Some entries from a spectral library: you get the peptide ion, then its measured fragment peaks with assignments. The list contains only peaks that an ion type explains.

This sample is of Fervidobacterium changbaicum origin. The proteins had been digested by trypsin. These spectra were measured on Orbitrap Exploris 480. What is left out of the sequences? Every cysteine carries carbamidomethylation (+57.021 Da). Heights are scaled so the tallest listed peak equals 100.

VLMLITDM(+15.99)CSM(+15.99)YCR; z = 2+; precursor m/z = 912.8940
133.04 [11.6] [Imm-C(cam)],
136.08 [17.3] [Imm-Y],
175.12 [13.4] [y1],
185.16 [37.7] [a2],
213.16 [100.0] [b2],
344.20 [79.7] [b3],
358.22 [19.4] [int. LML],
429.29 [14.5] [a4],
457.28 [27.5] [b4],
498.21 [10.6] [y3],
892.31 [12.8] [y6],
975.35 [17.6] [y7-CH4SO],
1039.35 [10.7] [y7],
1090.37 [19.9] [y8-CH4SO],
1154.38 [11.2] [y8],
1191.42 [68.5] [y9-CH4SO],
1255.42 [37.8] [y9],
1304.51 [30.2] [y10-CH4SO],
1368.51 [15.6] [y10]
ID confidence: confident

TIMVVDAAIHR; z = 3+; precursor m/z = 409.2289
187.14 [100.0] [a2],
215.14 [15.5] [b2],
312.18 [13.3] [y2],
567.33 [24.1] [y5],
682.36 [29.1] [y6],
781.43 [34.3] [y7]
ID confidence: confident

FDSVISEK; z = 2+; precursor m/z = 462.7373
120.08 [100.0] [Imm-F],
129.10 [19.5] [y1-H2O],
130.09 [15.9] [y1-NH3],
147.11 [19.3] [y1],
159.11 [3.4] [int. SV-CO],
173.13 [7.2] [int. IS-CO],
187.11 [3.6] [int. SV],
201.12 [4.1] [int. IS],
235.11 [15.8] [a2],
258.14 [5.7] [y2-H2O],
263.10 [12.6] [b2],
276.16 [6.2] [y2],
284.12 [4.6] [int. DSV-H2O],
302.13 [4.6] [int. DSV],
363.19 [20.7] [y3],
476.27 [13.1] [y4],
662.37 [21.5] [y6],
759.39 [4.0] [y7-H2O],
777.40 [15.4] [y7]
ID confidence: confident

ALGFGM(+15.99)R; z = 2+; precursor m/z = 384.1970
120.08 [30.6] [Imm-F],
143.12 [4.7] [int. LG-CO],
157.13 [100.0] [a2],
158.09 [3.8] [y1-NH3],
171.11 [3.7] [int. LG],
175.12 [17.2] [y1],
177.10 [6.3] [int. GF-CO],
185.13 [18.0] [b2],
205.10 [3.5] [int. GF],
242.15 [3.6] [b3],
315.18 [7.8] [y3-CH4SO],
379.17 [8.3] [y3],
462.25 [7.8] [y4-CH4SO],
519.27 [84.7] [y5-CH4SO],
526.24 [5.2] [y4],
583.27 [38.8] [y5]
ID confidence: fairly confident

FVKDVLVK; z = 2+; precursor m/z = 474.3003
120.08 [100.0] [Imm-F],
129.10 [66.3] [y1-H2O],
130.09 [29.7] [y1-NH3],
147.11 [42.3] [y1],
219.15 [66.9] [a2],
244.13 [7.4] [int. KD],
246.18 [14.9] [y2],
247.14 [9.1] [b2],
328.19 [8.0] [int. DVL],
343.20 [7.7] [b6-NH3++],
456.28 [8.8] [int. KDVL],
458.33 [7.7] [y4],
490.27 [7.4] [b4],
555.35 [19.5] [y5-H2O],
573.37 [15.4] [y5],
701.45 [55.4] [y6],
800.52 [13.5] [y7]
ID confidence: confident